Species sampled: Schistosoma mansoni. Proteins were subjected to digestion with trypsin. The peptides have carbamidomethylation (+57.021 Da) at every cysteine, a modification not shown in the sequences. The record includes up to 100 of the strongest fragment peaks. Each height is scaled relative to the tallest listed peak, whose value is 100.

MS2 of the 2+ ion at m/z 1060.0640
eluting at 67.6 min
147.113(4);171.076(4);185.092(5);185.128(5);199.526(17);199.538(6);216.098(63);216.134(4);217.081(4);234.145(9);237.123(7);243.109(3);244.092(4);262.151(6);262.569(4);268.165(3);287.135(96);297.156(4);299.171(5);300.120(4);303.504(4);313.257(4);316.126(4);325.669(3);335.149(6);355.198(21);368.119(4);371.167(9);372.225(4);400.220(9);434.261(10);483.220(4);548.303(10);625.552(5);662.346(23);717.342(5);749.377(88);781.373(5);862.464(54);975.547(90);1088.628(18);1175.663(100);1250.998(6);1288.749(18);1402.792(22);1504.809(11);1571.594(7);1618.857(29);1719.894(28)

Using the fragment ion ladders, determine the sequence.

Precursor at m/z 1060.0640 and 2+, hence neutral mass 2118.113 Da.

The y-ion series, read from the C-terminus, with a start of 19.018 (water plus a proton):
y1 147.113: +128.095 = K
y2 234.145: +87.032 = S
y4 434.261: +200.116 = tentatively L/I + S, or T + V, order unknown
y5 548.303: +114.042 = N
y6 662.346: +114.043 = N
y7 749.377: +87.031 = S
y8 862.464: +113.087 = L/I
y9 975.547: +113.083 = L/I
y10 1088.628: +113.081 = L/I
y11 1175.663: +87.035 = S
y12 1288.749: +113.086 = L/I
y13 1402.792: +114.043 = N
y15 1618.857: +216.065 = tentatively D + T, or E + S, order unknown
The gap from the last y ion to the whole peptide (MH+) is 500.26, which corresponds to a stretch that the mass alone does not identify

b series, read from the N-terminus, starting from a proton (1.007):
b2 216.098: +215.091 = tentatively N + T, or Q + S, order unknown
b3 287.135: +71.037 = A
b4 400.220: +113.085 = L/I
b ion 717.342: +317.122 = tentatively M + W, order unknown

Across the two ladders, b 400.220 to the complement of y 1618.857: 101.05 = T

What the steps support is <215.091>ALT<216.065>NLSLLLSNN<200.116>SK; they leave the rest open. L = Leu or Ile.

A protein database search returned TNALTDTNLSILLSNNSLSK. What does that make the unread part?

Gap 215.091 -> TN (215.091)
Gap 216.065 -> DT (216.075)
Gap 200.116 -> SL (200.116)
Calculated mass 2118.117 Da; observed 2118.113 Da.

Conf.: 0.99
Fragment annotation:
| m/z | ion |
|---|---|
| 147.113 | y1 |
| 185.128 | internal-AL |
| 216.098 | b2 |
| 216.134 | y2-H2O |
| 217.081 | internal-TD |
| 234.145 | y2 |
| 287.135 | b3 |
| 299.171 | internal-NAL |
| 316.126 | internal-SNN |
| 372.225 | a4 |
| 400.220 | b4 |
| 434.261 | y4 |
| 548.303 | y5 |
| 662.346 | y6 |
| 717.342 | b7 |
| 749.377 | y7 |
| 862.464 | y8 |
| 975.547 | y9 |
| 1088.628 | y10 |
| 1175.663 | y11 |
| 1288.749 | y12 |
| 1402.792 | y13 |
| 1618.857 | y15 |